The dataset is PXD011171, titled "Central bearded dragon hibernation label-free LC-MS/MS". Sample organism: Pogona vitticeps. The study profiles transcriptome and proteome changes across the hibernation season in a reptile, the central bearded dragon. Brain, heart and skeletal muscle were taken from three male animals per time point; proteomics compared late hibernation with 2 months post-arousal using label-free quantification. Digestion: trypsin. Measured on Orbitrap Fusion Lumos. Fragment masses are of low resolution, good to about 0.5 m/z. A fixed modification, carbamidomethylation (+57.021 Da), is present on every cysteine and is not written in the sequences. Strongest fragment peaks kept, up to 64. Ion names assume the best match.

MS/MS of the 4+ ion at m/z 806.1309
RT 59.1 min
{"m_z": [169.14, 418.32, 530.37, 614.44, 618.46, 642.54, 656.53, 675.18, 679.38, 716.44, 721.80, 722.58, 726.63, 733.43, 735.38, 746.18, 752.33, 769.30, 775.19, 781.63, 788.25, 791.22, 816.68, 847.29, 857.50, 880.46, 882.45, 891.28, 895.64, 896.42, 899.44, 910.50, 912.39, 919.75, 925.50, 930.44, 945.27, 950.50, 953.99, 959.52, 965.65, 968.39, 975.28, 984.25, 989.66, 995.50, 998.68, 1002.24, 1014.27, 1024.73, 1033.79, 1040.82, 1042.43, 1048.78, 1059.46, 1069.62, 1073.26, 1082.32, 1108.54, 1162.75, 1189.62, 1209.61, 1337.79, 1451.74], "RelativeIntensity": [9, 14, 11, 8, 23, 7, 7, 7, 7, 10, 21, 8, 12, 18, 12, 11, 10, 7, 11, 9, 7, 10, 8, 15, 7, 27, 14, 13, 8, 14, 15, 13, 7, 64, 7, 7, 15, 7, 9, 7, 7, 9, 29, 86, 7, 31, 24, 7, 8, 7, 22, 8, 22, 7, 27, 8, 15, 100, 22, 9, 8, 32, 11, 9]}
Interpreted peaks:
y4+: 418.32
y6+ +SL: 618.46
y7+ +D: 733.43
y8+ +F: 880.46
y9+ +D: 995.50
y10+ +I: 1108.54
y11+ +T: 1209.61
y12+ +K: 1337.79
y13+ +N: 1451.74
y13++: 726.63
y14++ +E: 791.22
y15++ +L: 847.29
y16++ +S: 891.28
y17++ +G: 919.75
y18++ +E: 984.25
y18+++: 656.53
y19++ +V: 1033.79
y20++ +P: 1082.32
y21+++ +C: 775.19
b6+: 752.33
b7+ +F: 899.44
b8+ +C: 1059.46
b8++: 530.37
b20+++: 781.63
y7-NH3+: 716.44
y17-H2O++: 910.50
y19-H2O++: 1024.73
y20-H2O++: 1073.26
b6-NH3+: 735.38
b8-NH3+: 1042.43
b12++ or y20+++: 721.80
Sequence: QKFCGMFCPVEGSLENKTIDFDSLSVGR (very high)
Chemical formula: C139H217N37O45S3
Matched intensity: 69%
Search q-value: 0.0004
Taxon: Pogona vitticeps
Precursor neutral mass: 3220.494 Da